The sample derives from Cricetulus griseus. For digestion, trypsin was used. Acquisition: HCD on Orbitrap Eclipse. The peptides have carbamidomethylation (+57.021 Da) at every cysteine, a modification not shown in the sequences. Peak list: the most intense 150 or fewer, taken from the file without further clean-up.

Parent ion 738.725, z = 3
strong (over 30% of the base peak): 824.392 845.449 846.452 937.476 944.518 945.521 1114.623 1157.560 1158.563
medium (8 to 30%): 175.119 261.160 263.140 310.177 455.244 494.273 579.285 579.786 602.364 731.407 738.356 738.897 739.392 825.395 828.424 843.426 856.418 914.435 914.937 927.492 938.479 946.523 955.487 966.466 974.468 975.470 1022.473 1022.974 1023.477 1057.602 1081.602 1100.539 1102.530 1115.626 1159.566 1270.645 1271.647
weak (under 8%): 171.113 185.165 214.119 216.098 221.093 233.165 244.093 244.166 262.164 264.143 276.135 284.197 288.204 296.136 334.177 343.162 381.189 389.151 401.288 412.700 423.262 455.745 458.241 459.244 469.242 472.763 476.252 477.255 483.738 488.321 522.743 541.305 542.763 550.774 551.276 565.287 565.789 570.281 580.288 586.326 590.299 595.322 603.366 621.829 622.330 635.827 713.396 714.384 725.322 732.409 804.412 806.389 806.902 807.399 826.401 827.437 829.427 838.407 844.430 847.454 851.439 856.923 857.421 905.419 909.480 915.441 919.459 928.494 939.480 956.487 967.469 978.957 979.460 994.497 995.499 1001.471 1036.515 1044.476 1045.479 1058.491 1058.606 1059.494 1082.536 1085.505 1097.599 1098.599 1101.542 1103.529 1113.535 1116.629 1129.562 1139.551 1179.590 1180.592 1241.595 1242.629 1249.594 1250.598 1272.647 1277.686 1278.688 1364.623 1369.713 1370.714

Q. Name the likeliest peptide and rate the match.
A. VGSHITGGDIYGIVNENSLIR
Certainty: 0.99

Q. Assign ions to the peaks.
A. 171.11 -> internal GI; 175.12 -> y1; 214.12 -> internal VN; 216.10 -> internal TGG; 221.09 -> internal YG; 244.09 -> internal NE; 288.20 -> y2; 334.18 -> internal IYG; 343.16 -> internal VNE; 381.19 -> b4; 401.29 -> y3; 412.70 -> b9 2+; 469.24 -> b10 2+; 472.76 -> y8 2+; 488.32 -> y4; 494.27 -> b5; 550.77 -> b11 2+; 551.28 -> b11 2+ iso1; 570.28 -> b12-H2O 2+; 579.29 -> b12 2+; 579.79 -> b12 2+ iso1; 580.29 -> b12 2+ iso2; 595.32 -> b6; 602.36 -> y5; 603.37 -> y5 iso1; 635.83 -> b13 2+; 713.40 -> y6-H2O; 714.38 -> y6-NH3; 731.41 -> y6; 732.41 -> y6 iso1; 806.39 -> b9-H2O; 806.90 -> b16 2+; 807.40 -> b16 2+ iso1; 824.39 -> b9; 825.40 -> b9 iso1; 826.40 -> b9 iso2; 827.44 -> y7-H2O; 828.42 -> y7-NH3; 829.43 -> y7-NH3 iso1; 845.45 -> y7; 846.45 -> y7 iso1; 847.45 -> y7 iso2; 909.48 -> a10; 919.46 -> b10-H2O; 927.49 -> y8-NH3; 928.49 -> y8-NH3 iso1; 937.48 -> b10; 938.48 -> b10 iso1; 939.48 -> b10 iso2; 944.52 -> y8; 945.52 -> y8 iso1; 946.52 -> y8 iso2; 1057.60 -> y9; 1058.61 -> y9 iso1; 1082.54 -> b11-H2O; 1097.60 -> y10-NH3; 1098.60 -> y10-NH3 iso1; 1100.54 -> b11; 1101.54 -> b11 iso1; 1114.62 -> y10; 1115.63 -> y10 iso1; 1116.63 -> y10 iso2; 1129.56 -> a12; 1139.55 -> b12-H2O; 1157.56 -> b12; 1158.56 -> b12 iso1; 1159.57 -> b12 iso2; 1270.65 -> b13; 1271.65 -> b13 iso1; 1272.65 -> b13 iso2; 1277.69 -> y11; 1278.69 -> y11 iso1; 1369.71 -> b14; 1370.71 -> b14 iso1